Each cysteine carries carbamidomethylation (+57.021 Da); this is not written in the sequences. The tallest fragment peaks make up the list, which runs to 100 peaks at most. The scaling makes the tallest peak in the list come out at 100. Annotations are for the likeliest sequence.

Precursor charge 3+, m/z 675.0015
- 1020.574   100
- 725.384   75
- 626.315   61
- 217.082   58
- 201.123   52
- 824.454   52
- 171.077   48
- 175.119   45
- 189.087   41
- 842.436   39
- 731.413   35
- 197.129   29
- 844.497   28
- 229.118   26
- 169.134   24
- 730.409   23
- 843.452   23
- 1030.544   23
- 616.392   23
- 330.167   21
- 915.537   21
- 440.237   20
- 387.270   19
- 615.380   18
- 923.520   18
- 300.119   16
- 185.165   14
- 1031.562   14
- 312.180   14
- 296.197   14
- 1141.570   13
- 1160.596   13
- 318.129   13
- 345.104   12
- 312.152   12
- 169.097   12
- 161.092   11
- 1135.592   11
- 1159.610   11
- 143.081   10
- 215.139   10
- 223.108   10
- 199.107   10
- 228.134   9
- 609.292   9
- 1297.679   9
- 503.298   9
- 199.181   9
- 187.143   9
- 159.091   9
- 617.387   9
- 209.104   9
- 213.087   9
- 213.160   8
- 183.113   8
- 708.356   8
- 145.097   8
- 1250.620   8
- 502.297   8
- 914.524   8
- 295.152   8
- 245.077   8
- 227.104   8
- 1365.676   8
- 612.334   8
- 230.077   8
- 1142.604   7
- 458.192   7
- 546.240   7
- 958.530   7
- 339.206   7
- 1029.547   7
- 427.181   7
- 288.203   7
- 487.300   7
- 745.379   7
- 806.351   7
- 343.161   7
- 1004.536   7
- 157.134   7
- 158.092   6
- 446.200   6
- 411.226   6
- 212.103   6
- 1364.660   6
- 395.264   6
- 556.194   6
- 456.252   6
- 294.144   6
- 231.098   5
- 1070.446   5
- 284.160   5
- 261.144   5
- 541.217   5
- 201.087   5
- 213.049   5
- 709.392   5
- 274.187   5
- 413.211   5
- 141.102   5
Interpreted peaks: y1-NH3 = 158.09, immonium W = 159.09, y1 = 175.12, a2 = 189.09, b2 = 217.08, y2-NH3 = 295.15, internal-PVV = 296.20, b3-H2O = 312.15, y2 = 312.18, b3 = 330.17, internal-DLN = 343.16, internal-NDD = 345.10, internal-PVVV = 395.26, internal-DPVV = 411.23, internal-DDPV = 427.18, y3 = 440.24, b5 = 546.24, y4-NH3 = 609.29, y4 = 626.32, y5-NH3 = 708.36, y5 = 725.38, y6 = 824.45, y7 = 923.52, y8 = 1020.57, y9 = 1135.59, y10 = 1250.62, y11 = 1364.66
Rank 1: TDITDLNDDPVVVWQHR
Estimated confidence: 99%
Also possible: none
Modified residues: none
Elemental formula: C88H135N25O30
Error: +1.0 ppm
Intensity explained: 41%
Protein: Acyl-CoA desaturase (MMYC01_205569, A0A175W122)
Protein positions: 175-191
Observed mass: 2021.983 Da
Order not shown by the fragments: T1-D2, T4-D5
Further peaks fit a co-eluting peptide: LLAAEAGVPASSLPEEALQR, 3+, precursor 674.70. Ions: y4 = 487.30, y6 = 745.38, y7 = 842.44, y12 = 1297.68

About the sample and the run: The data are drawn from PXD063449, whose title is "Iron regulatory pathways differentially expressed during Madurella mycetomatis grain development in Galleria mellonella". Species sampled: Madurella mycetomatis. Sample details: strain: MM55; material: mycelia; treatment: iron limitation; time: 7 days; medium: iron-deplete yeast nitrogen base with glucose and glutamine, pH 6.5; extract: SDS lysate, FASP tryptic digest. The protein sample was treated with trypsin for digestion. Instrument: Q Exactive; fragmentation: HCD.